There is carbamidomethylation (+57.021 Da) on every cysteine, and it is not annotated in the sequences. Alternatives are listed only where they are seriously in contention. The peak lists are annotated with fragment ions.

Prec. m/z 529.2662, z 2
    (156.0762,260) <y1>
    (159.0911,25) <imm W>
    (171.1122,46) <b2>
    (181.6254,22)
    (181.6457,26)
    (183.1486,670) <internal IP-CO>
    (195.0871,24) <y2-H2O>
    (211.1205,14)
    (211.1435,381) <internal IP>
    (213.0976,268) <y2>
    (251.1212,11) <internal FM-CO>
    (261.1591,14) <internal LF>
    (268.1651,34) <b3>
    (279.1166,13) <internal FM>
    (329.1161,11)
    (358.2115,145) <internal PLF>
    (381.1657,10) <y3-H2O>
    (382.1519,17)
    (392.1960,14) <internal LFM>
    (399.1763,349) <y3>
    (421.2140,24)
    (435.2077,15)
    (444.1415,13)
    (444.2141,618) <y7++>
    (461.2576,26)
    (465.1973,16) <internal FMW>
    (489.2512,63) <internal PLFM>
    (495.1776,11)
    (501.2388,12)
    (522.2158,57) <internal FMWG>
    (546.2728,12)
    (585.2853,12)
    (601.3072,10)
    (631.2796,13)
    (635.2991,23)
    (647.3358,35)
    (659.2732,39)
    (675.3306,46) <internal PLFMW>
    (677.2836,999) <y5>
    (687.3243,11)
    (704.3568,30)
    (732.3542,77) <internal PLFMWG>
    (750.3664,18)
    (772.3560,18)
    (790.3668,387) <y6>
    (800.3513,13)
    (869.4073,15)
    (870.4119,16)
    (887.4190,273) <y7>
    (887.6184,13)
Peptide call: GIPLFMWGH
Estimated confidence: 99%
Could also be: none
Modifications: none
Formula: C52H72N12O10S
Calculated monoisotopic mass: 1056.5215 Da
Matched intensity: 91%
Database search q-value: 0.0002
From protein: Monoglyceride lipase (YJU3, P28321)
Species: Saccharomyces cerevisiae
Measured neutral mass: 1056.518 Da
Termini: one end was not made by the enzyme

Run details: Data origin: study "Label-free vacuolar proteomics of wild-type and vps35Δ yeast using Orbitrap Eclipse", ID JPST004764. Species sampled: Saccharomyces cerevisiae. Sample conditions: strain: BY4741; material: isolated vacuoles; genotype: vps35 deletion; time: stationary phase. Enzymatic digestion was performed using trypsin. These are HCD spectra acquired on Orbitrap Eclipse.